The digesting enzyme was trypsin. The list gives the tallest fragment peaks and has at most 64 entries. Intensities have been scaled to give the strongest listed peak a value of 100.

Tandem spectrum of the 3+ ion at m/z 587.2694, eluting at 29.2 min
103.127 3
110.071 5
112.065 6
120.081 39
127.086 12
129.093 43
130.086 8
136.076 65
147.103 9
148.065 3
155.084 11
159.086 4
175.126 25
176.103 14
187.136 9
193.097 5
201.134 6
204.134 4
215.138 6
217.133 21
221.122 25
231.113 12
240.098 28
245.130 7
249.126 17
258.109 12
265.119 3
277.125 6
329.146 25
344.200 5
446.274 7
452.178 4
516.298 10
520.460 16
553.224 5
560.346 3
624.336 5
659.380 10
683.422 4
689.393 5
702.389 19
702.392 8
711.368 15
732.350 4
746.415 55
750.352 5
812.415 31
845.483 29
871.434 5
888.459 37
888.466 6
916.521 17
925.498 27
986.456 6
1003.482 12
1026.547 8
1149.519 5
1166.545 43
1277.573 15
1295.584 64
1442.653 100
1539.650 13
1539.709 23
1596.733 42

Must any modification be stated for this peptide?
No, none.

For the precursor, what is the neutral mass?
Neutral mass: 1758.786 Da; formula: (m/z − 1.00728) × 3.

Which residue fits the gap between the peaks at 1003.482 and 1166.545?
Taking the difference yields 163.063, in agreement with tyrosine (Y), residue mass 163.063.

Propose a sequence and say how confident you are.
* YGPFEYDADEELRR (firm, 99%)

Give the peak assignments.
- 1442.65: y11
- 136.08: immonium Y
- 1295.58: y10
- 1166.55: y9
- 1596.73: y13
- 120.08: immonium F
- 888.46: y7
- 1539.71: y12
- 217.13: internal-PF-CO
- 702.39: y5
- 1277.57: y10-H2O
- 1003.48: y8
- 245.13: internal-PF
- 986.46: y8-NH3
- 1149.52: y9-NH3
- 193.10: a2
- 871.43: y7-NH3

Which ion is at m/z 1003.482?
The ion y8 gives the peak at m/z 1003.482; it corresponds to the last 8 residues (DADEELRR), charge 1+.

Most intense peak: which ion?
At m/z 1442.653: y11, corresponding to the last 11 residues (FEYDADEELRR), charge 1+.

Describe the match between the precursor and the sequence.
Theoretical m/z 587.2689; mass error +0.8 ppm.

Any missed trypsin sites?
1 missed, following R13.